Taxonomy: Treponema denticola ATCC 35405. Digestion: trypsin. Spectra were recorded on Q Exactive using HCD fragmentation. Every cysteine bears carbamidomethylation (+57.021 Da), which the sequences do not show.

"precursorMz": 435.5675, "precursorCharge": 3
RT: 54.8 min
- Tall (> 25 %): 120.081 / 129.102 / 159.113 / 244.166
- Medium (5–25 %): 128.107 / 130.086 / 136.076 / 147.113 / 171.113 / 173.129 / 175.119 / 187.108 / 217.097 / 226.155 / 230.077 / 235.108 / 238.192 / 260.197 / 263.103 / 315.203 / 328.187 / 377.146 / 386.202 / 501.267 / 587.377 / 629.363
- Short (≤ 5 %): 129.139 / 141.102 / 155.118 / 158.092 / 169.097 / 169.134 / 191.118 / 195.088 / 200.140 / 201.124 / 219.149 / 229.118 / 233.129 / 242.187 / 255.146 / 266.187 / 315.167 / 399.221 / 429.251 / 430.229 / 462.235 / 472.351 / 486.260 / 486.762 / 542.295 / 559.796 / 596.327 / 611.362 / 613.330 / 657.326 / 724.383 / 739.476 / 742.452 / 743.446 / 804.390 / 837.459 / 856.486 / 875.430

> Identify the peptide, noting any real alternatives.
  SVFDNLKADAPK (confidence 99%)

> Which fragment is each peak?
120.08 imm. F; 129.10 y1-H2O; 130.09 y1-NH3; 147.11 y1; 159.11 a2; 169.10 b2-H2O; 187.11 b2; 200.14 internal-KA; 226.16 y2-H2O; 230.08 internal-DN; 235.11 internal-FD-CO; 242.19 internal-LK; 244.17 y2; 263.10 internal-FD; 315.17 internal-KAD; 315.20 y3; 377.15 internal-FDN; 386.20 internal-KADA; 430.23 y4; 486.26 y9++; 486.76 y9++ M+1; 501.27 y5; 559.80 y10++; 629.36 y6; 742.45 y7; 856.49 y8

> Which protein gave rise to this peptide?
Pyruvate-ferredoxin oxidoreductase (TDE_2198, Q73KL9), residues 376 to 387.

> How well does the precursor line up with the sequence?
That is an error of +2.6 ppm, since the calculated m/z is 435.5663.

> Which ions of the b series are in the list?
b2.